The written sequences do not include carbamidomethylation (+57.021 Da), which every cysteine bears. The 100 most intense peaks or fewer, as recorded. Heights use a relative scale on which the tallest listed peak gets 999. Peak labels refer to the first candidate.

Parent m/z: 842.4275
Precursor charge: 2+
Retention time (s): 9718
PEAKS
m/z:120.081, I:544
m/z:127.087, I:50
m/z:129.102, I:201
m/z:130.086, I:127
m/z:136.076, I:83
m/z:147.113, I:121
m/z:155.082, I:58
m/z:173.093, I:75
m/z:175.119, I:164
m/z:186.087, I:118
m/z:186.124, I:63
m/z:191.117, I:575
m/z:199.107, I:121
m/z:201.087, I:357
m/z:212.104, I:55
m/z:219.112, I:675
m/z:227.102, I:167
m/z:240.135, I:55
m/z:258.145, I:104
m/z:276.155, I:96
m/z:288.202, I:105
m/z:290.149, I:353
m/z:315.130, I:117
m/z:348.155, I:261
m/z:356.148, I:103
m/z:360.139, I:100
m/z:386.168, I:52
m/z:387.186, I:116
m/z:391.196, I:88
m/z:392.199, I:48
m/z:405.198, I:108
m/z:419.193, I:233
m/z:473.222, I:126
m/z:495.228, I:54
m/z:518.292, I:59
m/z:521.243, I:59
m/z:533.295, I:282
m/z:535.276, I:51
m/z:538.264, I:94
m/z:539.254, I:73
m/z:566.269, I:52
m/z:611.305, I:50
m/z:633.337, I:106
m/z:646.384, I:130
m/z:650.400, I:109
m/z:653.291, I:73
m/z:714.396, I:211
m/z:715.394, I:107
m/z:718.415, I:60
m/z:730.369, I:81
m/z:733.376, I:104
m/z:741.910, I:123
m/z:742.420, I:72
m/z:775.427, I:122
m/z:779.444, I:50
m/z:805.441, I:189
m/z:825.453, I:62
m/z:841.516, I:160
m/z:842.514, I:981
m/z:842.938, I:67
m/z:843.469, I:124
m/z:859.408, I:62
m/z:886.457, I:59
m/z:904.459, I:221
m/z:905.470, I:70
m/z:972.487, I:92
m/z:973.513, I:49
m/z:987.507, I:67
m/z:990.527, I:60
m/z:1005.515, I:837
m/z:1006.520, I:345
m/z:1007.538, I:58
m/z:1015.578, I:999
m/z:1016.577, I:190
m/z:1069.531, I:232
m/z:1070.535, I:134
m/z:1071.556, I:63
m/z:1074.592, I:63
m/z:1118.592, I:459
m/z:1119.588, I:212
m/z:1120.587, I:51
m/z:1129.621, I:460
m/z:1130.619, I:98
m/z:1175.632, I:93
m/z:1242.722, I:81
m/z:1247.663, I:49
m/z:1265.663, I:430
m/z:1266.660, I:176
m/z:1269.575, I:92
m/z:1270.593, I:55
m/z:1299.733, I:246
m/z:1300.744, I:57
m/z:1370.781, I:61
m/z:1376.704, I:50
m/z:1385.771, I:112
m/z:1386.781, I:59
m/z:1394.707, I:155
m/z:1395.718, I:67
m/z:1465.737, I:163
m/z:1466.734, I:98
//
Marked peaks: 147.113 y1 | 276.155 y2 | 405.198 y3 | 533.295 y4 | 646.384 y5 | 775.427 y6 | 904.459 y7 | 1005.515 y8 | 1118.592 y9 | 1265.663 y10 | 633.337 y10^2 | 1394.707 y11 | 1465.737 y12 | 733.376 y12^2 | 219.112 b2 | 290.149 b3 | 419.193 b4 | 566.269 b5 | 129.102 y1-H2O | 130.086 y1-NH3 | 258.145 y2-H2O | 387.186 y3-H2O | 886.457 y7-H2O | 987.507 y8-H2O | 1247.663 y10-H2O | 1376.704 y11-H2O | 191.117 a2 | 391.196 a4 | 538.264 a5 | 173.093 int(AE-CO) | 201.087 int(AE) | 348.155 int(FAE) | 360.139 int(TEE) | 473.222 int(LTEE) | 120.081 imm. F | 392.199 a4 13C | 1006.520 y8 13C | 1119.588 y9 13C | 1120.587 y9 13C2 | 1266.660 y10 13C | 1395.718 y11 13C | 1466.734 y12 13C
Hits:
1) AFAEFLTEEIKEEK, probability 0.99
Modifications: none
Calculated mass: 1682.8403 Da
Precursor error: +0.1 ppm
Bond coverage: 12 of 13
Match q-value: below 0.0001
From protein: Complement component 1 Q subcomponent-binding protein, mitochondrial (c1qbp, F1R3F7)
Protein's organism: Danio rerio
Order not fixed by the main ion series: A1-F2

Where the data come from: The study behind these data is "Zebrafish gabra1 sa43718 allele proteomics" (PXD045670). The sample was sourced from Danio rerio. Proteomics of whole brain homogenates from zebrafish larvae carrying the gabra1 sa43718 nonsense allele compared with wildtype siblings. Pools of nine brains per genotype with two biological replicates were analysed to find proteins with abnormal expression after loss of gabra1 function. Experimental condition: material: whole brain homogenate. Peptides were produced with trypsin as the protease. Source instrument: Q Exactive.